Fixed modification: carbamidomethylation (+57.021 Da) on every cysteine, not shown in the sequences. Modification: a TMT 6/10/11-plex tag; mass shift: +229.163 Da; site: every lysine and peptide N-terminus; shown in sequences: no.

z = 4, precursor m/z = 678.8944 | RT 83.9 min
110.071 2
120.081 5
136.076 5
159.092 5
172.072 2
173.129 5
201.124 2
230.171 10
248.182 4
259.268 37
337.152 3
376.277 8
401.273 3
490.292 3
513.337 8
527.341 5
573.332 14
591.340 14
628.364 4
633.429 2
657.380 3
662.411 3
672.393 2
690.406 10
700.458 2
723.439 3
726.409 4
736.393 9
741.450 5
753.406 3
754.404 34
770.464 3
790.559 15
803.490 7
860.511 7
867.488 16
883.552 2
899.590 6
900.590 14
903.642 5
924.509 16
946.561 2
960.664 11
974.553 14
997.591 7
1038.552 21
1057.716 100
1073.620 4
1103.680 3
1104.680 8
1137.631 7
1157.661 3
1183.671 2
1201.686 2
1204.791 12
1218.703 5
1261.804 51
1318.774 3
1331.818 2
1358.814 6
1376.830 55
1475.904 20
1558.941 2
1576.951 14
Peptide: M[Oxidation]LTYIGNVTVNGFPGIGKK
Posterior probability: 0.90
Mods: oxidation on M1
Precursor mass error: -6.2 ppm
Intensity explained: 64%
Bond coverage: 14 of 18
Species: Bacillus subtilis
Observed mass: 2711.548 Da
Order taken from the database: M1-L2, T9-N11, G17-K18
Fragment matches: 376.277 -> y1 | 790.559 -> y3 | 903.642 -> y4 | 960.664 -> y5 | 1057.716 -> y6 | 1204.791 -> y7 | 1261.804 -> y8 | 490.292 -> b2 | 591.340 -> b3 | 754.404 -> b4 | 867.488 -> b5 | 924.509 -> b6 | 1038.552 -> b7 | 1137.631 -> b8 | 1358.814 -> y9-17 | 1558.941 -> y11-17 | 527.341 -> b3-64 | 573.332 -> b3-18 | 690.406 -> b4-64 | 736.393 -> b4-18 | 803.490 -> b5-64 | 860.511 -> b6-64 | 974.553 -> b7-64 | 1073.620 -> b8-64 | 726.409 -> a4 | 172.072 -> internal GN | 173.129 -> internal VT-28 | 201.124 -> internal VT | 120.081 -> immonium F | 136.076 -> immonium Y | 230.171 -> whole tag

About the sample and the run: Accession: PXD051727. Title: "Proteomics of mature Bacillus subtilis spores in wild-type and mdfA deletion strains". Organism: Bacillus subtilis PY79. The sample: strain: PY79; material: mature spores; extract: high pH reversed-phase peptide fraction; fraction: 7. Proteins were proteolysed with trypsin. The mass spectrometer was Orbitrap Fusion.